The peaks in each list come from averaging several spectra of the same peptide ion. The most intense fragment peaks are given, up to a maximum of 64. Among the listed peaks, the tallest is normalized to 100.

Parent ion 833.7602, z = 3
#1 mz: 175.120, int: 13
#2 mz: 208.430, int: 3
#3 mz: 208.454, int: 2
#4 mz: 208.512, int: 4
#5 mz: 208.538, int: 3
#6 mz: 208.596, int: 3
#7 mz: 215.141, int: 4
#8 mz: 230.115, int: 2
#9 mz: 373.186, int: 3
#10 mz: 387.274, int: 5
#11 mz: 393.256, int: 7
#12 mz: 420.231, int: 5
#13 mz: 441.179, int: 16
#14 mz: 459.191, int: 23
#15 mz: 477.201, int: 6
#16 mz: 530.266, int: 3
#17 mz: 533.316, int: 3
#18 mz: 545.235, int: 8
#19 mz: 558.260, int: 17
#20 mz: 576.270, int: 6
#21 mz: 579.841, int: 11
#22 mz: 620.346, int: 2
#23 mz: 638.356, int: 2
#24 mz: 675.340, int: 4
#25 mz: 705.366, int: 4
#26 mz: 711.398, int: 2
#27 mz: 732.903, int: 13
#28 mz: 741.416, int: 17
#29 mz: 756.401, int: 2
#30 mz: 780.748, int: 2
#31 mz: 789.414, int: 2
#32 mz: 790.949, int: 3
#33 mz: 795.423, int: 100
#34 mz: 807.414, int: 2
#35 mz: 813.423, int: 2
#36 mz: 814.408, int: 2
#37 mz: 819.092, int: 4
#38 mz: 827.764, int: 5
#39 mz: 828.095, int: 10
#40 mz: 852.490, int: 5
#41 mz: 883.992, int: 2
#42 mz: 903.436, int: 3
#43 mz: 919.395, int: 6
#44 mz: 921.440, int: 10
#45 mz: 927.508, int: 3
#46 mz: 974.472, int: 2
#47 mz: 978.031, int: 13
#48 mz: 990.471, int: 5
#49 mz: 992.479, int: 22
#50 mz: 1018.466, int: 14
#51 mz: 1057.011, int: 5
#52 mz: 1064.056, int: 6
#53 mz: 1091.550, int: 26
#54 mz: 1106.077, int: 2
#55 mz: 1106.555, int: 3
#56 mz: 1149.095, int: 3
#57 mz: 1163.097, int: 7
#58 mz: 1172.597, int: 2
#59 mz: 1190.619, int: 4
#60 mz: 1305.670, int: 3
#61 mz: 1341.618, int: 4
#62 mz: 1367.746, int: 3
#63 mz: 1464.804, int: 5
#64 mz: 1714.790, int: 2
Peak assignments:
| m/z | ion |
|---|---|
| 175.12 | y(1) +R |
| 387.27 | y(3) +VL |
| 393.26 | y(6)^2+ +RIE |
| 579.84 | y(9)^2+ +MIE |
| 741.42 | y(12)^2+ +PPE |
| 790.95 | y(13)^2+ +V |
| 883.99 | y(14)^2+ +W |
| 927.51 | y(15)^2+ +S |
| 978.03 | y(16)^2+ +T |
| 1064.06 | y(18)^2+ +GD |
| 795.42 | y(20)^3+ +TR |
| 373.19 | b(3) +DTR |
| 545.24 | b(5) +GD |
| 919.40 | b(8) +TSW |
| 1018.47 | b(9) +V |
| 558.26 | b(10)^2+ +P |
| 1341.62 | b(12) +PE |
| 1714.79 | b(15) +MIE |
| 1057.01 | b(18)^2+ +RIE |
| 1106.56 | b(19)^2+ +V |
| 1163.10 | b(20)^2+ +L |
| 1367.75 | y(11)-NH3 |
| 1464.80 | y(12)-NH3 |
| 732.90 | y(12)-NH3^2+ |
| 990.47 | a(9) |
| 827.76 | precursor-H2O^3+ |
| 828.10 | precursor-NH3^3+ |
Candidate: DTRGDTSWVPPEMIERIEVLR
Confidence in the match: very high, 99%
Formula: C108H175N31O35S | Explained intensity: 60% | Bond coverage: 13 of 20 | From protein: Ferrienterobactin receptor (fepA, P05825) | Position in protein: 128-148 | Species: Escherichia coli

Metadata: The analysed material came from Escherichia coli. Ion dissociation was performed by HCD.